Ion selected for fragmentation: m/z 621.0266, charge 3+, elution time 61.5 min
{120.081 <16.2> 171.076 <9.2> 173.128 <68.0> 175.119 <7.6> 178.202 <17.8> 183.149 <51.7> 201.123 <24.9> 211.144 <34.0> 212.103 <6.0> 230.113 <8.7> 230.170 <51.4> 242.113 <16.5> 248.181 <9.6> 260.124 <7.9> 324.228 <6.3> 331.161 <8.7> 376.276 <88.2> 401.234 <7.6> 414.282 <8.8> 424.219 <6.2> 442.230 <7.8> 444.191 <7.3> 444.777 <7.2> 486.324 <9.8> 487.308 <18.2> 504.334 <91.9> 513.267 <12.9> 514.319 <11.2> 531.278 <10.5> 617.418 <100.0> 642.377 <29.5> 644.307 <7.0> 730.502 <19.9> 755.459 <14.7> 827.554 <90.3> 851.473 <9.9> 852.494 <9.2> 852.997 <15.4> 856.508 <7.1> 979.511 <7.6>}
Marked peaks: 376.28 y1, 504.33 y2, 617.42 y3, 730.50 y4, 827.55 y5, 414.28 y5++, 201.12 b2, 531.28 b6, 486.32 y2-H2O, 487.31 y2-NH3, 442.23 b5-H2O, 513.27 b6-H2O, 644.31 b7-H2O, 173.13 a2, 183.15 internal LP-CO, 211.14 internal LP, 212.10 internal SAA-H2O, 230.11 internal SAA, 242.11 internal TSA-H2O, 260.12 internal TSA, 324.23 internal LPI, 331.16 internal TSAA, 230.17 intact tag
Top candidate: TVTSAAMTSALPIIQK[+229.1629] (confidence 90%)
Molecular formula: C79[13C]4H146N19[15N]O25S; Precursor mass error: -0.7 ppm; Matched intensity: 80%; Bond coverage: 7 of 15; Protein match: Perilipin-2 (Plin2, P43883); Location: 56-71; Observed mass: 1860.058 Da

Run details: Taxonomy: Mus musculus. The protein sample was treated with trypsin for digestion. Instrument and fragmentation method: Orbitrap Fusion Lumos, HCD.